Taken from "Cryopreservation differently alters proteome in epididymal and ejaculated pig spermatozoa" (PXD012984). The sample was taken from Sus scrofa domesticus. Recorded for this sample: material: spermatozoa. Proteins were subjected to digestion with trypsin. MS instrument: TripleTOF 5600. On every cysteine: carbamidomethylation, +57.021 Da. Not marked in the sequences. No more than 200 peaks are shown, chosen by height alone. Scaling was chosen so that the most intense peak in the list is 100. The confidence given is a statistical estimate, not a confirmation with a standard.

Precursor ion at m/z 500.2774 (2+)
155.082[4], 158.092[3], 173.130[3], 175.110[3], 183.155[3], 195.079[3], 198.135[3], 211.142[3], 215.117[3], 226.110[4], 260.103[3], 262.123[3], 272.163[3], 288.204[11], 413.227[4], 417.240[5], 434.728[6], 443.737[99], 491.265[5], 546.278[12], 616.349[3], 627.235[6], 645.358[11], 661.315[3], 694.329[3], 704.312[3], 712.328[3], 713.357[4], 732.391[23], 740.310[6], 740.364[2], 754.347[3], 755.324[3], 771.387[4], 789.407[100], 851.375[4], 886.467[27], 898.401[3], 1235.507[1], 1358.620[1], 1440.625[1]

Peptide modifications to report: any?
No, nothing to report.

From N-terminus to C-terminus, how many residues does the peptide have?
9 amino acid residues.

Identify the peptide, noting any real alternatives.
LPGSVEELR
Confidence: 99%

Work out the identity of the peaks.
155.082 [int(PG)] | 158.092 [y1-NH3] | 211.142 [b2] | 288.204 [y2] | 417.240 [y3] | 434.728 [y8-H2O++] | 443.737 [y8++] | 491.265 [precursor-H2O++] | 645.358 [y5] | 694.329 [b7-H2O] | 732.391 [y6] | 771.387 [y7-H2O] | 789.407 [y7] | 886.467 [y8]

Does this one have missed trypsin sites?
There are none.

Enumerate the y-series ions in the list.
y2, y3, y5, y6, y7 and y8.

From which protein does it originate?
Mitochondrial import receptor subunit TOM34 (TOMM34, A0A4X1TUC1), residues 5 to 13; number of other genes with the same peptide: 1.